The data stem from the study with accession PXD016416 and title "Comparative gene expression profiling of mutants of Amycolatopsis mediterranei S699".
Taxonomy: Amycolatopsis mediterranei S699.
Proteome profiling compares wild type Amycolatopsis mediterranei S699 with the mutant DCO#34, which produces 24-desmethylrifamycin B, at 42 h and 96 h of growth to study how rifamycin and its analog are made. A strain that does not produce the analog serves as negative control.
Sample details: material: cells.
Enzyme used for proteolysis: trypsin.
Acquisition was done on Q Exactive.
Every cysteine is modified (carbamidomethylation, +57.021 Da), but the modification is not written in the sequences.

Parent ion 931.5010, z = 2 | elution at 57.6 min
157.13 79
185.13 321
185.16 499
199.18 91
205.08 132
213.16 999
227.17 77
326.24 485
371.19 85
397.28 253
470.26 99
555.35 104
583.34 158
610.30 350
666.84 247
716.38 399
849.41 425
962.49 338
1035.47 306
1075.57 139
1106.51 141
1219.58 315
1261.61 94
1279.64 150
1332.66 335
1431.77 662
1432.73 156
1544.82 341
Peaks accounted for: 205.08 is y2 +AD, 1279.64 is y12, 213.16 is b2 +VL, 326.24 is b3 +L, 397.28 is b4 +A, 583.34 is b6 +GE, 716.38 is b14(2+), 1544.82 is b15 +I, 185.16 is a2, 555.35 is a6, 157.13 is int(LA-CO), 185.13 is int(LA), 199.18 is int(LL-CO), 227.17 is int(LL)
Peptide: VLLAGEPELHATAEIIAD, probable
Theoretical neutral mass: 1860.9833 Da
Intensity explained: 53%
Bonds covered: 7 of 17
Organism: Amycolatopsis mediterranei
Precursor neutral mass: 1860.987 Da
Specificity: one end was not made by the enzyme
Stretches of unproven order: V1-L2, G5-E6, P7-E14, A17-D18